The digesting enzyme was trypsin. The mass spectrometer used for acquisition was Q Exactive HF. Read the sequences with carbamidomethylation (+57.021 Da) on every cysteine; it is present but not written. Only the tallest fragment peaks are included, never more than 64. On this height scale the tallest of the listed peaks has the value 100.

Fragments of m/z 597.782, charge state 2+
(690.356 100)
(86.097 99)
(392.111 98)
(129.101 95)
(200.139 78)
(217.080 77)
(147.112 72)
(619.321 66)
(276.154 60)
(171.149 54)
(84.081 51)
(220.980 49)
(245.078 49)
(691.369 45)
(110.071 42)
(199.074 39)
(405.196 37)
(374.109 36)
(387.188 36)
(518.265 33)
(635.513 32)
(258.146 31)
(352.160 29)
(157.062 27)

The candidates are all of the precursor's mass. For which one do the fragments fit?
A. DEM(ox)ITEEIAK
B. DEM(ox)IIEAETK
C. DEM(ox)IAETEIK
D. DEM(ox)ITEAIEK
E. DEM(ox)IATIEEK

The answer is E.

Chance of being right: 99%
Peak assignments: 147.11 [y1], 276.15 [y2], 405.20 [y3], 619.32 [y5], 690.36 [y6], 245.08 [b2], 392.11 [b3], 129.10 [y1-H2O], 258.15 [y2-H2O], 387.19 [y3-H2O], 217.08 [a2], 84.08 [K-NH3 immonium], 86.10 [L/I immonium]